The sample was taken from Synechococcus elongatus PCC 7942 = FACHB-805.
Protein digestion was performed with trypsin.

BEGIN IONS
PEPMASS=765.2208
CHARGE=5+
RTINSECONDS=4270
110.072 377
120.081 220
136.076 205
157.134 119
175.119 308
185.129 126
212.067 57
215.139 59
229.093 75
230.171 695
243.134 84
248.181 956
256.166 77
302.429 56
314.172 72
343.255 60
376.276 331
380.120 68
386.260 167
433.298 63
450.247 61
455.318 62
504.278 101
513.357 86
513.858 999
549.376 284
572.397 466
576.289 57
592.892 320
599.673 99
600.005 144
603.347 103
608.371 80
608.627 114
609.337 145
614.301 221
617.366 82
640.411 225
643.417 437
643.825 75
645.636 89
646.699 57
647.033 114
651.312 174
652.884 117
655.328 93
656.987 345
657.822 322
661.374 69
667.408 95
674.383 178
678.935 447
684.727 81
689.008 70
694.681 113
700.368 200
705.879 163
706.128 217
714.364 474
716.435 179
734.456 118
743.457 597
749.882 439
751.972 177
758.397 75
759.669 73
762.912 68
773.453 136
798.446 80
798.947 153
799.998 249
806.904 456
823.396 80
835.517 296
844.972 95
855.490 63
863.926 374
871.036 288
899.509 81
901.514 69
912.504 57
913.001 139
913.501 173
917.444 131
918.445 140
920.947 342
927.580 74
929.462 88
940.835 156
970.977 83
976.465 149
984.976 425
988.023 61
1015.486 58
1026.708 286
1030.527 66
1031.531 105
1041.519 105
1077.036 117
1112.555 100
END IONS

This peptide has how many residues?
28 residues long.

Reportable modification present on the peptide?
Yes. What should be reported: a TMT 6/10/11-plex tag on the N-terminus, carbamidomethylation on C8, a TMT 6/10/11-plex tag on K25 and a TMT 6/10/11-plex tag on K28.

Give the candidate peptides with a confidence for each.
[+229.1629]-FYDRLETC[+57.0215]IANNNQLAAIEATSAPK[+229.1629]PVK[+229.1629] (confidence 99%)

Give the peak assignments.
y5++ 513.858; whole tag 230.171; y10++ 743.457; b9++ 714.364; y3+ 572.397; b11++ 806.904; y9++ 678.935; b10++ 749.882; y8++ 643.417; b14++ 984.976; b12++ 863.926; b13++ 920.947; y1+ 376.276; b8++ 657.822; y7++ 592.892; y12++ 835.517; y13++ 871.036; y5+ 1026.708; y6++ 549.376; y11++ 799.998; immonium F 120.081; immonium Y 136.076; b14-NH3++ 976.465; IA internal 185.129; IA-CO internal 157.134; y10-H2O++ 734.456; b16++ 1077.036; b15++ 1041.519; b17++ 1112.555; b3+ 655.328; LE internal 243.134; LAA internal 256.166; NN internal 229.093; y14++ 927.580; AIE internal 314.172; PK[+229.1629] internal 455.318; LE-CO internal 215.139